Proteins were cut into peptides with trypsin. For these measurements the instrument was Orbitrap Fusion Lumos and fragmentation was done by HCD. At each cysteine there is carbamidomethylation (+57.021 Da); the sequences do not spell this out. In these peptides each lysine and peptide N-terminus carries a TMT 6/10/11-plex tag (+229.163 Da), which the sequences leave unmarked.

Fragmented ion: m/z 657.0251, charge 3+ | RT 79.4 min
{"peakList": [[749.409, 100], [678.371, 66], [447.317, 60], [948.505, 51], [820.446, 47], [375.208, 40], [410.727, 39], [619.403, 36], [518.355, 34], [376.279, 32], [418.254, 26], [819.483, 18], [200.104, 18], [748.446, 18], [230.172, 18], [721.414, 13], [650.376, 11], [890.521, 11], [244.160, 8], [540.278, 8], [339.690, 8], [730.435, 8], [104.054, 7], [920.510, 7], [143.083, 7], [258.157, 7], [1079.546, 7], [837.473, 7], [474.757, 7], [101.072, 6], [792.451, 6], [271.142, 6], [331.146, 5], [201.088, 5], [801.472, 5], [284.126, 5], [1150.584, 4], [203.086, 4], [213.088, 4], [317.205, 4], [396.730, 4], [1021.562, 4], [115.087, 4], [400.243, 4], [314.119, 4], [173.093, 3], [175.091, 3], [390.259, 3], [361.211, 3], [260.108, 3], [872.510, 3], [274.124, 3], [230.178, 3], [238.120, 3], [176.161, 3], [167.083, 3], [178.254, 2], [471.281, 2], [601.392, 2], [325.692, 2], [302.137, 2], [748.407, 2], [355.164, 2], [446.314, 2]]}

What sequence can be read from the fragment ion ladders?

Taking the precursor at m/z 657.0251 with its charge of 3+, we get a neutral mass of 1968.053 Da.

y ladder, read from the C-terminal end, beginning with water plus a proton (19.018):
y1 376.279: +357.261 = K(+229.16)
y2 447.317: +71.038 = A
y3 518.355: +71.038 = A
y4 619.403: +101.048 = T
y5 748.446: +129.043 = E
y6 819.483: +71.037 = A
y7 890.521: +71.038 = A
y8 1021.562: +131.041 = M
Beyond the last y ion, up to the whole peptide (MH+): 947.50 = a gap, left open

The b ions, taken from the N-terminus, build up from a proton (1.007):
b1 317.205: +316.198 = S with the terminal +229.16
b2 418.254: +101.049 = T
b4 678.371: +260.117 = maybe L/I + M(+15.99), or P + Y; order not shown
b5 749.409: +71.038 = A
b6 820.446: +71.037 = A
b7 948.505: +128.059 = Q
b8 1079.546: +131.041 = M
b9 1150.584: +71.038 = A

That gives ST[260.117]AAQMAAETAAK; these steps do not settle the rest.

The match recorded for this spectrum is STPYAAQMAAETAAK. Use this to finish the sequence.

260.117 Da is PY, whose residues add up to 260.116.
Its calculated mass is 1968.039 Da, and the precursor gives 1968.053.

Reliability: 0.99
Fragment assignments: 749.409 = b5 | 678.371 = b4 | 447.317 = y2 | 948.505 = b7 | 820.446 = b6 | 619.403 = y4 | 518.355 = y3 | 376.279 = y1 | 418.254 = b2 | 819.483 = y6 | 200.104 = internal-AQ | 748.446 = y5 | 230.172 = cleaved tag | 721.414 = a5 | 650.376 = a4 | 890.521 = y7 | 730.435 = y5-H2O | 104.054 = immonium M | 920.510 = a7 | 143.083 = internal-AA | 1079.546 = b8 | 101.072 = immonium Q | 792.451 = a6 | 271.142 = internal-AAQ | 331.146 = internal-AQM | 201.088 = internal-AE | 801.472 = y6-H2O | 284.126 = internal-AET-H2O | 1150.584 = b9 | 203.086 = internal-MA | 317.205 = b1 | 1021.562 = y8 | 115.087 = internal-AA-CO | 400.243 = b2-H2O | 173.093 = internal-TA | 175.091 = internal-MA-CO | 390.259 = a2 | 260.108 = internal-QM | 872.510 = y7-H2O | 274.124 = internal-MAA | 601.392 = y4-H2O | 302.137 = internal-AET